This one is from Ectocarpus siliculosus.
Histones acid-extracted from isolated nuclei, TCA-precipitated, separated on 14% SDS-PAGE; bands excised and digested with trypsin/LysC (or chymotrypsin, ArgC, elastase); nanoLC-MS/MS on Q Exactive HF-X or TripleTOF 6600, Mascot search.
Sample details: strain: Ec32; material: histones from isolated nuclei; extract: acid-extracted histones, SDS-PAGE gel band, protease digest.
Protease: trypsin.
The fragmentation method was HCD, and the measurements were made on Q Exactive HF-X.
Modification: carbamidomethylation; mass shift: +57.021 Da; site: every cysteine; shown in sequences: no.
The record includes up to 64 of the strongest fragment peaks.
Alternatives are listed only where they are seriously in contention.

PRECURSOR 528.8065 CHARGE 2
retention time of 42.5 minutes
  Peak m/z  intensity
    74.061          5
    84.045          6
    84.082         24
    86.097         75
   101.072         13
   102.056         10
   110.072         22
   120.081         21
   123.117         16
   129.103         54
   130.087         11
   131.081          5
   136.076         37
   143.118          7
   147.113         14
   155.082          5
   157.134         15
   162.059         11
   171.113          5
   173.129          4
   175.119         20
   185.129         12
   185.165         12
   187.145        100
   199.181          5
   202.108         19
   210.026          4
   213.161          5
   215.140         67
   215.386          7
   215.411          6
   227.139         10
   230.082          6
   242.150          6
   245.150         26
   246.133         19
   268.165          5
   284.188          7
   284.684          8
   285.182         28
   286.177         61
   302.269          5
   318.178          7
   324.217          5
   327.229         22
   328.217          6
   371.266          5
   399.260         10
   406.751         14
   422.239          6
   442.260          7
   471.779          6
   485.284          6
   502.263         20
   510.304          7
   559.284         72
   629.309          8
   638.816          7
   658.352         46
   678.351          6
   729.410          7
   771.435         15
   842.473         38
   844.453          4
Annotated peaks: 147.113 [y1 +K] | 318.178 [y4 +GGG] | 502.263 [y6 +PS] | 559.284 [y7 +G] | 658.352 [y8 +V] | 771.435 [y9 +L] | 842.473 [y10 +A] | 215.140 [b2 +TL] | 286.177 [b3 +A] | 399.260 [b4 +L] | 129.103 [y1-H2O] | 130.087 [y1-NH3] | 268.165 [b3-H2O] | 74.061 [a1] | 187.145 [a2] | 371.266 [a4] | 155.082 [int GP] | 157.134 [int LA-CO] | 185.129 [int LA] | 185.165 [int LV-CO] | 213.161 [int LV] | 84.082 [imm(K-NH3)] | 86.097 [imm(L/I)]
Peptide call: TLALVGPSGGGK - 0.99
PTMs: none
Bond coverage: 7 of 11
Precursor neutral mass: 1055.598 Da